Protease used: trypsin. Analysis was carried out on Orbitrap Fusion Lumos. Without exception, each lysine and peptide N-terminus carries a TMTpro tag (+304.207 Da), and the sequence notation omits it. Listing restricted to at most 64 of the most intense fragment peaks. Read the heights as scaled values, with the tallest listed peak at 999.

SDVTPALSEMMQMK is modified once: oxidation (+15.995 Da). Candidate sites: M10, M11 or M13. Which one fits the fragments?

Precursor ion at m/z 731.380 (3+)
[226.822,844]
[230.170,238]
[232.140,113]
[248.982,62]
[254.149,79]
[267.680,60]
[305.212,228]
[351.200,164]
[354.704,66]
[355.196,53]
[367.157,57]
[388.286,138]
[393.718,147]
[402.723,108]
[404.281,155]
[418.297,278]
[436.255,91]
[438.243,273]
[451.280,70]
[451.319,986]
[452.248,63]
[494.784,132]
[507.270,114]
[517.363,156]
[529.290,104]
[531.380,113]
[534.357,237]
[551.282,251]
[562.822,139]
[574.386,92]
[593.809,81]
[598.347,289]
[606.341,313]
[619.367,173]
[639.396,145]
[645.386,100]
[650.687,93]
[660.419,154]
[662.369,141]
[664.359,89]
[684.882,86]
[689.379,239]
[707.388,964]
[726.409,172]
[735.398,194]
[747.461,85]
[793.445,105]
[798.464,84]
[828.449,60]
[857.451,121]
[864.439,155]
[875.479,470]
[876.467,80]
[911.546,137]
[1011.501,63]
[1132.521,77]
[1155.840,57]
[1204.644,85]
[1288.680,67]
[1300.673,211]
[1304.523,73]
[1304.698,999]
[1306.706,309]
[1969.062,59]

Agreement with y2+ at 598.347 and y3+ at 726.409 is found for M13 but not for M11. A modification at M13 accounts for y2+ at 598.347, y3+ at 726.409 and y4+ at 857.451, whereas one at M10 does not. The residue carrying it is M13: SDVTPALSEMMQM(ox)K.

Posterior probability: 99%
What each peak is: 305.21 (intact tag) | 355.20 (y3-NH3++) | 451.32 (y1+) | 507.27 (b2+) | 534.36 (y2-CH4SO+) | 598.35 (y2+) | 606.34 (b3+) | 689.38 (b4-H2O+) | 707.39 (b4+) | 726.41 (y3+) | 857.45 (y4+) | 875.48 (b6+) | 1204.64 (b9+)
Another precursor seems to contribute: MDLAEFK (2+), giving 551.28 (b2+) | 735.40 (b4+) | 798.46 (y4+) | 864.44 (b5+) | 911.55 (y5+)